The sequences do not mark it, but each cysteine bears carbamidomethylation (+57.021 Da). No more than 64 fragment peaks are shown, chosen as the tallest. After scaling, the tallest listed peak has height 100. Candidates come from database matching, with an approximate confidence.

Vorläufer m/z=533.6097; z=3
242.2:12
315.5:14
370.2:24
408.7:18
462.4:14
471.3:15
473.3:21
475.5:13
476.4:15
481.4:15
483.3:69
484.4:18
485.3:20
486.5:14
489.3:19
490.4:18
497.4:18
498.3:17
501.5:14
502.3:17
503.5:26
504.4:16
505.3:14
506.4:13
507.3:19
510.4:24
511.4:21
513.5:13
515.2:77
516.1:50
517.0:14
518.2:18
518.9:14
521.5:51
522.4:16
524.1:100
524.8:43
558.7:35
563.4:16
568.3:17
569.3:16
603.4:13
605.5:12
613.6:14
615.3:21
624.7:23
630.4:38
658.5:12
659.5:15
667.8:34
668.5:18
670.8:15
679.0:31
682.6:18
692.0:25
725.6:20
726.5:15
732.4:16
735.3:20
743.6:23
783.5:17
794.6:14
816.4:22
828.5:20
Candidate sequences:
1. AK[+8.0142]FENGQWFIQGR[+10.0083] (98%)
Mods: a heavy SILAC label on K2 and a heavy SILAC label on R13
Mass error: -3.0 ppm
Bonds covered: 6 of 12
Protein: D-alanine--D-alanyl carrier protein ligase (dltA, A6QFE3)
Location: 367-379
Organism: Staphylococcus aureus
Assigned peaks:
* 483.3 = y4
* 630.4 = y5
* 558.7 = y9 2+ or b9 2+
* 370.2 = y3
* 816.4 = y6
* 615.3 = b10 2+
* 485.3 = b8 2+
* 408.7 = y6 2+
* 783.5 = b7
* 501.5 = y8 2+
* 242.2 = y2

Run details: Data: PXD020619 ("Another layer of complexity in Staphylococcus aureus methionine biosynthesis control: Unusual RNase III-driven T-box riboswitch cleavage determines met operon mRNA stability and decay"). Source species: Staphylococcus aureus subsp. aureus str. Newman. For digestion, trypsin was used. Which fragmentation method? CID. Fragment tolerance: 0.5 m/z.